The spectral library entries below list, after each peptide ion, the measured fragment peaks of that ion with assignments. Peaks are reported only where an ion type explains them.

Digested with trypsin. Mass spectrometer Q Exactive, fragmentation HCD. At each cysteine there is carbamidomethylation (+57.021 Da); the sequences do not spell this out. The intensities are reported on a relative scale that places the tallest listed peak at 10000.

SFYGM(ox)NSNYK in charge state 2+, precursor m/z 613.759
<pre>
* 87.056 <365> (Imm-N)
* 120.081 <1479> (Imm-F)
* 129.102 <986> (y1-H2O)
* 130.086 <345> (y1-NH3)
* 136.075 <5664> (Imm-Y)
* 147.112 <963> (y1)
* 207.112 <10000> (a2)
* 221.092 <342> (int(YG))
* 235.107 <2932> (b2)
* 310.174 <484> (y2)
* 368.125 <241> (int(YGM(ox)))
* 386.665 <347> (y6++)
* 424.216 <342> (y3)
* 464.712 <395> (y8-CH4SO++)
* 488.199 <212> (y8-NH3++)
* 496.709 <1831> (y8++)
* 511.247 <613> (y4)
* 570.243 <262> (y9++)
* 625.292 <1000> (y5)
* 708.329 <285> (y6-CH4SO)
* 765.352 <1779> (y7-CH4SO)
* 772.326 <717> (y6)
* 829.349 <3372> (y7)
* 928.411 <1829> (y8-CH4SO)
* 975.378 <233> (y8-NH3)
* 992.410 <2856> (y8)
</pre>
Conf.: confident

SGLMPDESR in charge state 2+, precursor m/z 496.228
<pre>
* 70.066 <2433> (Imm-P)
* 84.045 <966> (Imm-E-H2O)
* 86.097 <10000> (Imm-L/I)
* 102.055 <1315> (Imm-E)
* 104.053 <1840> (Imm-M)
* 158.092 <472> (y1-NH3)
* 175.118 <2622> (y1)
* 258.144 <6484> (b3)
* 262.151 <977> (y2)
* 302.138 <1459> (y5++)
* 367.659 <780> (y6++)
* 391.191 <1135> (y3)
* 603.270 <9609> (y5)
* 734.306 <1721> (y6)
</pre>
Conf.: confident

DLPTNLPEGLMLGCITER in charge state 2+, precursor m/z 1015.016
<pre>
* 171.112 <304> (int(GL))
* 175.118 <551> (y1)
* 181.096 <218> (int(PT-H2O))
* 187.143 <207> (int(IT-CO))
* 199.107 <490> (int(PT))
* 200.138 <187> (int(NL-CO))
* 201.123 <527> (a2)
* 215.138 <186> (int(IT))
* 228.133 <326> (int(NL))
* 229.117 <257> (b2)
* 295.139 <971> (int(PTN-H2O))
* 313.149 <2122> (int(PTN))
* 326.169 <195> (b3)
* 344.180 <226> (int(ITE))
* 405.209 <511> (y3)
* 409.207 <393> (b4-H2O)
* 426.233 <2261> (int(LPTN))
* 518.293 <253> (y4)
* 523.246 <668> (b5-H2O)
* 524.235 <646> (b5-NH3)
* 541.260 <1050> (b5)
* 626.350 <500> (a6)
* 636.334 <318> (b6-H2O)
* 637.318 <765> (b6-NH3)
* 652.328 <192> (int(PTNLPE))
* 654.343 <2445> (b6)
* 678.321 <241> (y5)
* 688.337 <890> (y12++)
* 735.342 <1400> (y6)
* 744.878 <291> (y13++)
* 848.426 <779> (y7)
* 891.944 <217> (y16-H2O++)
* 892.440 <523> (y16-NH3++)
* 900.949 <2461> (y16++)
* 979.466 <1085> (y8)
* 1092.545 <271> (y9)
* 1149.571 <807> (y10)
* 1278.615 <347> (y11)
* 1358.648 <207> (y12-NH3)
* 1375.666 <10000> (y12)
* 1488.748 <726> (y13)
* 1602.792 <332> (y14)
* 1703.851 <181> (y15)
</pre>
Conf.: probable

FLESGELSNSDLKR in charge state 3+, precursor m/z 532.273
<pre>
* 120.080 <10000> (Imm-F)
* 145.060 <328> (int(SG))
* 159.075 <214> (int(GE-CO))
* 173.128 <207> (int(LS-CO))
* 175.118 <1240> (y1)
* 187.070 <1737> (int(GE))
* 189.086 <275> (int(ES-CO))
* 199.070 <378> (int(ES-H2O))
* 201.123 <383> (int(LS))
* 215.138 <605> (int(LE-CO))
* 217.080 <359> (int(ES))
* 233.164 <9458> (a2)
* 243.133 <782> (int(LE))
* 256.091 <287> (int(ESG-H2O))
* 261.159 <2412> (b2)
* 274.102 <1357> (int(ESG))
* 300.153 <260> (int(GEL))
* 303.212 <344> (y2)
* 312.153 <231> (int(LES-H2O))
* 330.163 <203> (int(LES))
* 387.185 <345> (int(LESG))
* 390.200 <205> (b3)
* 403.144 <554> (int(ESGE))
* 410.217 <859> (y7++)
* 416.296 <748> (y3)
* 466.759 <1158> (y8++)
* 522.277 <319> (y9-H2O++)
* 551.283 <183> (y10-NH3++)
* 559.791 <1974> (y10++)
* 594.300 <492> (y11-H2O++)
* 603.307 <3599> (y11++)
* 618.355 <1157> (y5)
* 658.823 <3184> (y12-H2O++)
* 667.828 <4297> (y12++)
* 715.369 <486> (y6-NH3)
* 715.861 <184> (y13-NH3++)
* 724.368 <1263> (y13++)
* 732.396 <1975> (y6)
* 802.402 <720> (y7-NH3)
* 819.427 <5342> (y7)
* 915.482 <233> (y8-NH3)
* 932.513 <2126> (y8)
* 1205.599 <440> (y11)
</pre>
Conf.: confident